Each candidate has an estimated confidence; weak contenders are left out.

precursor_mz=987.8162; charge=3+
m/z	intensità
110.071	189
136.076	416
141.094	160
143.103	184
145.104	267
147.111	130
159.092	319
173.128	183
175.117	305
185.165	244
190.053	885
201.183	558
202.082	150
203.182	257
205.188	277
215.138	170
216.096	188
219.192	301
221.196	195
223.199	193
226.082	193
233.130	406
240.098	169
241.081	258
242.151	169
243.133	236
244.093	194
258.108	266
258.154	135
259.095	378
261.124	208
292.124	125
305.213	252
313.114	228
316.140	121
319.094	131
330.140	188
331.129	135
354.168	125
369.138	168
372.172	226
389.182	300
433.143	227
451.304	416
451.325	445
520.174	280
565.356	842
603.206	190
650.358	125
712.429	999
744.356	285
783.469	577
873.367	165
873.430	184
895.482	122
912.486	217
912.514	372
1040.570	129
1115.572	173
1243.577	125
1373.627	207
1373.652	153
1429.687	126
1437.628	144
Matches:
- [Acetyl]-M[Oxidation]ENSTTTISREELEELQEAFNK[iTRAQ8plex] - almost certain, 99%
PTMs: acetylation on the N-terminus, oxidation on M1 and an iTRAQ 8-plex tag on K22 | Elemental formula: C117[13C]7H201N32[15N]O48S | Theoretical neutral mass: 2960.4228 Da | Precursor error: +1.4 ppm | Explained intensity: 37% | Backbone bonds with an ion: 11 of 21 | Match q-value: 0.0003 | Neutral mass: 2960.427 Da | Residues the ladder does not order: T5-E12, L13-L16
Fragment assignments:
190.053,b1
305.213,tag ion
313.114,int(ENS-H2O)
319.094,b2
331.129,int(ENS)
433.143,b3
451.325,y1
520.174,b4
565.356,y2
603.206,b5-H2O
712.429,y3
783.469,y4
895.482,y5-NH3
912.514,y5
1040.570,y6
1373.627,b12-CH4SO
1437.628,b12

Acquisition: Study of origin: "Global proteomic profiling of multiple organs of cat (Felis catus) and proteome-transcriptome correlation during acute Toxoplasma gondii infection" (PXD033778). Sample: Felis catus. Experimental condition: time: 7 days post-infection. The protein sample was treated with trypsin for digestion. Spectrometer: TripleTOF 5600.